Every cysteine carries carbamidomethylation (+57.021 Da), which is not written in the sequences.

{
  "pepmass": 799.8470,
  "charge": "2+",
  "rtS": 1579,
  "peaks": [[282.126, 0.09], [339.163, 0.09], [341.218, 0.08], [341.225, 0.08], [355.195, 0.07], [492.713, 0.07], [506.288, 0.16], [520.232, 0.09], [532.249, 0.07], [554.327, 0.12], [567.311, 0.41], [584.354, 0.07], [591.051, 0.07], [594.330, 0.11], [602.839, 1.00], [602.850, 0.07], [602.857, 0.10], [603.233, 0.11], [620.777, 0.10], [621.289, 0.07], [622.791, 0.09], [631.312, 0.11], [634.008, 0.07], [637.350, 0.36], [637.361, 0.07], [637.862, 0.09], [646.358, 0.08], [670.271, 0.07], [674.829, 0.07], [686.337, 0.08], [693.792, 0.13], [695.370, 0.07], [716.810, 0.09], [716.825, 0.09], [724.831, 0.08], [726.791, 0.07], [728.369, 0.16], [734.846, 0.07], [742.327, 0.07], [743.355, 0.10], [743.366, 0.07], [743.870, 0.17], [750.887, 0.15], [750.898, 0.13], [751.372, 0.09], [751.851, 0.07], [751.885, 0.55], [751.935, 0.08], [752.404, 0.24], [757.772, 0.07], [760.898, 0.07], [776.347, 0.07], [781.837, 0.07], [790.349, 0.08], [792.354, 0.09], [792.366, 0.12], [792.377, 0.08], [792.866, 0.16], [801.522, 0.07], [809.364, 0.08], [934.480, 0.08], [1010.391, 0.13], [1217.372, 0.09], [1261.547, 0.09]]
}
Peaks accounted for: [(532.25, "y5"), (620.78, "y12-H3PO4²⁺"), (631.31, "y6"), (728.37, "y7"), (1010.39, "y9")]
Putative peptide: LFQAEDS(ph)PVDGQGR [high]
Modifications: phosphorylation on S7
Elemental formula: C64H100N19O27P
Calculated mass: 1597.6774 Da
Precursor error: +1.3 ppm
Cleavages seen: 4 of 13
From protein: Importin-13 (IPO13, O94829)
Species: Homo sapiens
Observed mass: 1597.679 Da
Order not shown by the fragments: L1-E5, D6-S7, D10-R14

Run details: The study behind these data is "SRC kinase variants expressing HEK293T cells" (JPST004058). Species of origin: Homo sapiens. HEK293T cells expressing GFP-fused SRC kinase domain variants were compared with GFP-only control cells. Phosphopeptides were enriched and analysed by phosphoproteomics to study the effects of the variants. Recorded for this sample: strain: HEK293T; material: cell lysate; extract: TiO2 phosphopeptide enrichment. Enzyme used for proteolysis: trypsin.